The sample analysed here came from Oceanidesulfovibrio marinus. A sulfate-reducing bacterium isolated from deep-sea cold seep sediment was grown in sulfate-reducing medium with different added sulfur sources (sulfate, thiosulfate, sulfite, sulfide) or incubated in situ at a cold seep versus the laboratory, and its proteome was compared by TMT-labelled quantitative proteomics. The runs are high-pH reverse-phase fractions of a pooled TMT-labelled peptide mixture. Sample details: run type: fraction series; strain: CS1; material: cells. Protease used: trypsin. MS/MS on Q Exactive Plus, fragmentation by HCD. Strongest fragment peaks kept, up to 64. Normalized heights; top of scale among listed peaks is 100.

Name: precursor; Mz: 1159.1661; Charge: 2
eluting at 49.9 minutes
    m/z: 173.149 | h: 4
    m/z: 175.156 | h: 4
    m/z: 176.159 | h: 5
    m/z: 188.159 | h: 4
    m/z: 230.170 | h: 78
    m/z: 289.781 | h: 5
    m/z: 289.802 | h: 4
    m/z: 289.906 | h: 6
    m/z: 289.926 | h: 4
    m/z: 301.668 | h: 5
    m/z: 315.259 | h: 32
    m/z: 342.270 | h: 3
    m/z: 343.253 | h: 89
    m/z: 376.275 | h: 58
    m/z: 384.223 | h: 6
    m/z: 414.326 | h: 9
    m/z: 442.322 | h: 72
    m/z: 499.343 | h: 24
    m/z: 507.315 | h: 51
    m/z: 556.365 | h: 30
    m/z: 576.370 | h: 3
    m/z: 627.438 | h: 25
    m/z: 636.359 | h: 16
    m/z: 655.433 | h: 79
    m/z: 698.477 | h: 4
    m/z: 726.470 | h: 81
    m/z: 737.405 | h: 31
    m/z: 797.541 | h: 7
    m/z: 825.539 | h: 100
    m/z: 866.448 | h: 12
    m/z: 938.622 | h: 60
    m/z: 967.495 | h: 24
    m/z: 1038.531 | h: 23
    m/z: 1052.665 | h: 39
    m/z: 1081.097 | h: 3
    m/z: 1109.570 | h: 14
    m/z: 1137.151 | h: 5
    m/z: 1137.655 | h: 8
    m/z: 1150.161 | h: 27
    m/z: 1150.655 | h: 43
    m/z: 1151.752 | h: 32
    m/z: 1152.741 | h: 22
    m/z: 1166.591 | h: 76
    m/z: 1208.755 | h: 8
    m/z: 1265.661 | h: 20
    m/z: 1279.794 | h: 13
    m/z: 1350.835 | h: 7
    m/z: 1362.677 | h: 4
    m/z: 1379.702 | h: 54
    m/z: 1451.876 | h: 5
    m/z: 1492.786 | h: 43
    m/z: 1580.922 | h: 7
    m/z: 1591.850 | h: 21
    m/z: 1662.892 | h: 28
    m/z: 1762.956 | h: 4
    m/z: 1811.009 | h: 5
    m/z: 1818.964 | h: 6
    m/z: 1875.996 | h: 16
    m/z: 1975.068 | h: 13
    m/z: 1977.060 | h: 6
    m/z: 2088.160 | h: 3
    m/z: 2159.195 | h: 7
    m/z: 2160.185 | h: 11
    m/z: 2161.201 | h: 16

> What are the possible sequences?
(+229.16)-IVGGVAVINVGAATETEMK(+229.16) [firm, 99%]

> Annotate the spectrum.
376.275,y1 +K(+229.16)
507.315,y2 +M
636.359,y3 +E
737.405,y4 +T
866.448,y5 +E
967.495,y6 +T
1038.531,y7 +A
1109.570,y8 +A
1166.591,y9 +G
1265.661,y10 +V
1379.702,y11 +N
1492.786,y12 +I
1591.850,y13 +V
1662.892,y14 +A
1875.996,y17 +GGV
1975.068,y18 +V
343.253,b1 +(+229.16)-I
442.322,b2 +V
499.343,b3 +G
556.365,b4 +G
655.433,b5 +V
726.470,b6 +A
825.539,b7 +V
938.622,b8 +I
1052.665,b9 +N
1208.755,b11 +VG
1279.794,b12 +A
1350.835,b13 +A
1451.876,b14 +T
1580.922,b15 +E
1811.009,b17 +TE
1362.677,y11-NH3
315.259,a1
414.326,a2
627.438,a5
698.477,a6
797.541,a7
1150.161,parent-H2O²⁺
1150.655,parent-NH3²⁺
384.223,int. INVG
230.170,whole tag

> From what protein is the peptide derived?
Chaperonin GroEL (groL, A0A6P1ZMB9), residues 371 to 389.

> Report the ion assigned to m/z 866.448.
At m/z 866.448 the ion is y5, which denotes the last 5 residues (ETEMK), charge 1+.

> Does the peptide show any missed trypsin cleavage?
The peptide contains none.